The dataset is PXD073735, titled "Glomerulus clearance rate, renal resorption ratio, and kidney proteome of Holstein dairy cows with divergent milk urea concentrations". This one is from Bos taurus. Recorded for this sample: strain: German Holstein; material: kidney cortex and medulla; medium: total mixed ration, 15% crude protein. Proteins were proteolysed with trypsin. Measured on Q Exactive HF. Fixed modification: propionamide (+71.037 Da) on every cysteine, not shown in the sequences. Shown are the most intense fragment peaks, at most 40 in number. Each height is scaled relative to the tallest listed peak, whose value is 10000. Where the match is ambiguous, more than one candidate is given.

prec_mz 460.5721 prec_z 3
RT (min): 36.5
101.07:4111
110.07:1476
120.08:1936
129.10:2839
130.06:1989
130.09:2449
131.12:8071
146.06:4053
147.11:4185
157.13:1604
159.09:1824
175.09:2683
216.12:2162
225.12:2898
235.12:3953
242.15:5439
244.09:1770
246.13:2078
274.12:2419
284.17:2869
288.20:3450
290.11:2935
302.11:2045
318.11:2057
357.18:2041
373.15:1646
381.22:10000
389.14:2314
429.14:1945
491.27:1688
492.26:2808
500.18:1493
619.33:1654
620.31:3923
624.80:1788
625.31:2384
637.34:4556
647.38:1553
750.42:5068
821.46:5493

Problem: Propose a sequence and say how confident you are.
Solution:
* LQDW(ox)ALQQPHK	0.90

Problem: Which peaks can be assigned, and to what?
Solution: y1 (147.11), y2 (284.17), y3 (381.22), y5 (637.34), y6 (750.42), y7 (821.46), b2 (242.15), b3 (357.18), y1-H2O (129.10), y1-NH3 (130.09), y4-H2O (491.27), y4-NH3 (492.26), y5-NH3 (620.31), y10-H2O 2+ (624.80), b2-NH3 (225.12), PH internal (235.12), QD internal (244.09), W(ox)A internal (274.12), DW(ox)-CO internal (290.11), DW(ox) internal (318.11), DW(ox)A internal (389.14), immonium Q (101.07), immonium H (110.07), immonium W (159.09), y10-H2O 2+ isotope (625.31)

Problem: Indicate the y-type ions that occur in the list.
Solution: y1, y2, y3, y5, y6 and y7.